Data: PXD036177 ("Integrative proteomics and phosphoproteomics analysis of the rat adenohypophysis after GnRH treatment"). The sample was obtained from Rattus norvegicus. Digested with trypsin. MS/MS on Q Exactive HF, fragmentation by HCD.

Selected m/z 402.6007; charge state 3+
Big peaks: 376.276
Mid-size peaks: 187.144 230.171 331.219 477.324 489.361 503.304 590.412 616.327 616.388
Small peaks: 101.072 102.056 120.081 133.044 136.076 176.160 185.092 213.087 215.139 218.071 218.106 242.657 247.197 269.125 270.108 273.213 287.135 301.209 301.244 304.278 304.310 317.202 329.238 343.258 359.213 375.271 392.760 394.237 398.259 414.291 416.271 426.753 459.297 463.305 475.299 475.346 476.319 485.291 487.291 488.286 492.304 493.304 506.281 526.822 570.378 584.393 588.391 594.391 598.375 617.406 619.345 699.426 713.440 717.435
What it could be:
* [TMT6plex]-VSSLTLK[TMT6plex] - 99%
Modifications: a TMT 6/10/11-plex tag on the N-terminus and a TMT 6/10/11-plex tag on K7; Formula: C49[13C]8H102N10[15N]2O15; Bond coverage: 6 of 6; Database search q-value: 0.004; Protein match: Neural cell adhesion molecule 1 (Ncam1, P13596); Observed mass: 1204.780 Da
Marked peaks: 376.276: y1, 489.361: y2, 590.412: y3, 329.238: b1, 416.271: b2, 503.304: b3, 616.388: b4, 717.435: b5, 398.259: b2-H2O, 485.291: b3-H2O, 598.375: b4-H2O, 699.426: b5-H2O, 301.244: a1, 588.391: a4, 187.144: int LT-CO, 215.139: int LT, 230.171: whole tag